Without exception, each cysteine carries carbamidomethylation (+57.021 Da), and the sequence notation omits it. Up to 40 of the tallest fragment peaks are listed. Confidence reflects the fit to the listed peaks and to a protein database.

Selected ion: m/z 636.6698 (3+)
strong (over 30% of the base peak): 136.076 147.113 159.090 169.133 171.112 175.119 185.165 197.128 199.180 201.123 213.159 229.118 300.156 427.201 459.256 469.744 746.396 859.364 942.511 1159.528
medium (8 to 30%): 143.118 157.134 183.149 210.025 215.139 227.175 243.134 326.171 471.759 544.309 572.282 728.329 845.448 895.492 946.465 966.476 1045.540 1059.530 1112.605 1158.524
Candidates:
  KAGWDTHGLPVELEVEK (0.85)
Modifications: none
Chemical formula: C86H134N22O27
Precursor error: +4.6 ppm
Share of listed intensity explained: 28%
Cleavages seen: 6 of 16
Measured neutral mass: 1906.988 Da
Stretches of unproven order: K1-H7, E12-E16
Peak annotations: 147.11 -> y1 | 159.09 -> Imm-W | 326.17 -> internal PVE | 427.20 -> b8 2+ | 471.76 -> y8 2+ | 746.40 -> y6 | 845.45 -> y7 | 942.51 -> y8 | 966.48 -> b9 | 1112.61 -> y10

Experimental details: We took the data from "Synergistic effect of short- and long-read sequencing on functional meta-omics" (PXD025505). The study compares short-read, long-read and hybrid metagenomic assemblies for gene and protein prediction. For one human fecal sample from a healthy volunteer, metatranscriptomic and metaproteomic data were used to check the metagenome-based protein predictions. The single metaproteomic run is searched against the predicted protein databases. Sample conditions: organism: human gut metagenome; material: feces; clinical group: healthy; extract: protein fraction from sequential DNA/RNA/protein extraction, in-gel tryptic digest. For digestion, trypsin was used. Acquired on Q Exactive HF.